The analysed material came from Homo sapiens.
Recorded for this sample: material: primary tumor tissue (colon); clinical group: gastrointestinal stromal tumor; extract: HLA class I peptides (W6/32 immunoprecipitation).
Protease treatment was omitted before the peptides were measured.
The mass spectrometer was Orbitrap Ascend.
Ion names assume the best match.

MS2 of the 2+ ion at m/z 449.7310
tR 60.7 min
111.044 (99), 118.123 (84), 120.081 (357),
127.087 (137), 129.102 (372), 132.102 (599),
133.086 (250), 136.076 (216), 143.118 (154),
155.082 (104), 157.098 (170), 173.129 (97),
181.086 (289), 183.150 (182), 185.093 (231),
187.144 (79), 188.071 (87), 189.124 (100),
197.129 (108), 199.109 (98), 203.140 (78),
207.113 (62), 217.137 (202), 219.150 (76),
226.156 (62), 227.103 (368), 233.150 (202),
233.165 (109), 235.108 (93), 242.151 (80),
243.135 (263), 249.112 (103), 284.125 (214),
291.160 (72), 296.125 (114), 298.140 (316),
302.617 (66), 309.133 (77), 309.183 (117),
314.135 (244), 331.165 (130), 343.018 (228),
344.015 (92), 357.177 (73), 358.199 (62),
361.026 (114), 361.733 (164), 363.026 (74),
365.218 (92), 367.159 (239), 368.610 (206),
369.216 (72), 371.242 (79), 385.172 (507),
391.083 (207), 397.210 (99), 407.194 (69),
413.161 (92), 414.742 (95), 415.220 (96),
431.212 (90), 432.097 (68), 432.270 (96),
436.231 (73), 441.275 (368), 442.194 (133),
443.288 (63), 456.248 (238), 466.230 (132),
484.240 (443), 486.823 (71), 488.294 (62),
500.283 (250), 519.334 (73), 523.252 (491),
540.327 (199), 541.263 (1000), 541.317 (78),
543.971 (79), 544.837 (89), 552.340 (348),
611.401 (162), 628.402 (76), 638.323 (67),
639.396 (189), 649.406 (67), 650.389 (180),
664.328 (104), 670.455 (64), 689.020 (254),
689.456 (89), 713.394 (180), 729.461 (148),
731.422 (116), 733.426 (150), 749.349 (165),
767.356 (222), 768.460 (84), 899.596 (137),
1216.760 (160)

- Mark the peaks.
  b6 at 541.263, y1 at 132.102, b4 at 385.172, b6-H2O at 523.252, b5 at 484.240, internal PEA at 298.140, y2-H2O at 243.135, b3 at 314.135, b4-H2O at 367.159, a5 at 456.248, b2 at 185.093, b8 at 767.356, internal GPE at 284.125, a2 at 157.098, b8-H2O at 749.349, b5-H2O at 466.230, b3-H2O at 296.125, y4-H2O at 397.210, y4 at 415.220, a4 at 357.177, b7 at 638.323, y3 at 358.199

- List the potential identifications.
  SPEAVGPEL
Estimated probability: 0.99

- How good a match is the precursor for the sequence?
  m/z (calc) = 449.7295; error = +3.4 ppm.

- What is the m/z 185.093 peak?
  m/z: 185.093 | Ion: b2 | Description: the first 2 residues (SP), charge 1+

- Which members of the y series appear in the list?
  y1, y3 and y4.

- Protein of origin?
  PWWP domain-containing protein 2A (PWWP2A, Q96N64), residues 81 to 89.